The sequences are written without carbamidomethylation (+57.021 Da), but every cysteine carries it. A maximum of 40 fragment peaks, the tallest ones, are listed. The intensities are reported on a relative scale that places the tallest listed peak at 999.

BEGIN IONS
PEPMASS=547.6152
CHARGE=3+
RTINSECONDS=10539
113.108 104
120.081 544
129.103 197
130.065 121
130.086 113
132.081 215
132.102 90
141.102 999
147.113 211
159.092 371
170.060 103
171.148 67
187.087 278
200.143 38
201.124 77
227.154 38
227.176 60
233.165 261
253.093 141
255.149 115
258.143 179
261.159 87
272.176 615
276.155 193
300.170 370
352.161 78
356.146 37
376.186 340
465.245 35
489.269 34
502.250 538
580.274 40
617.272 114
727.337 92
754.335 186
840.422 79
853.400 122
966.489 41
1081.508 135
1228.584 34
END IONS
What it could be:
1. LWLFDIVHDPEEK | secure
Mods: none
Calculated monoisotopic mass: 1639.8246 Da
Matched intensity: 66%
Cleavages seen: 10 of 12
Neutral mass: 1639.824 Da
Identified fragments: 147.113 -> y(1), 276.155 -> y(2), 502.250 -> y(4), 617.272 -> y(5), 754.335 -> y(6), 853.400 -> y(7), 966.489 -> y(8), 1081.508 -> y(9), 1228.584 -> y(10), 300.170 -> b(2), 129.103 -> y(1)-H2O, 130.086 -> y(1)-NH3, 258.143 -> y(2)-H2O, 272.176 -> a(2), 233.165 -> internal LF-CO, 253.093 -> internal HD, 261.159 -> internal LF, 352.161 -> internal VHD, 356.146 -> internal PEE, 376.186 -> internal LFD, 465.245 -> internal DIVH, 489.269 -> internal LFDI, 120.081 -> imm. F, 159.092 -> imm. W

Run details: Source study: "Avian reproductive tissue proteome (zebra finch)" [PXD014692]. Organism of origin: Taeniopygia guttata. Recorded for this sample: run type: fraction series; extract: RIPA buffer protein extract, SDS-PAGE in-gel tryptic digest. Proteins were subjected to digestion with trypsin. Acquisition: HCD on Q Exactive.